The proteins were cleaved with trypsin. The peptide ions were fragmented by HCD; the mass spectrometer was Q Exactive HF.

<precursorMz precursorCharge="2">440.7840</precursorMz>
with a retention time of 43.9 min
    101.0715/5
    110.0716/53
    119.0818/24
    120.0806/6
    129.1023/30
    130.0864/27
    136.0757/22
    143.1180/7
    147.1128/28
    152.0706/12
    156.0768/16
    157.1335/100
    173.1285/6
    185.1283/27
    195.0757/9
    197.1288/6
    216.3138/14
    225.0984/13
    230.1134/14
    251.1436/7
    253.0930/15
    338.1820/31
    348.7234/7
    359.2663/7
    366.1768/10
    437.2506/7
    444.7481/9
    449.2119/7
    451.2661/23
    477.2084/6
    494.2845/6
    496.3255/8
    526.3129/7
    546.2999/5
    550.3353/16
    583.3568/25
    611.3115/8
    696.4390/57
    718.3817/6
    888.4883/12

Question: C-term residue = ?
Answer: K, lysine.

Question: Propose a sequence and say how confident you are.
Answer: AILSHLVK [99%]

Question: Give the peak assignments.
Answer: immonium H (110.07), y1-H2O (129.10), y1-NH3 (130.09), y1 (147.11), a2 (157.13), b2 (185.13), int. SH (225.10), int. LSH (338.18), y6++ (348.72), y3 (359.27), int. SHLV (437.25), int. ILSH (451.27), y4 (496.33), y5 (583.36), y6 (696.44)

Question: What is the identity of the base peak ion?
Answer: Peak m/z 157.1335 -> a2: the first 2 residues (AI), charge 1+, minus CO.

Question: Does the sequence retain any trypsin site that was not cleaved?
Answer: None.

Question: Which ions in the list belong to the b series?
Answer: b2.

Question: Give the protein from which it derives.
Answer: DmX-like protein 1 (Dmxl1, Q6PNC0), residues 1342 to 1349 (other genes whose proteins hold it: 1).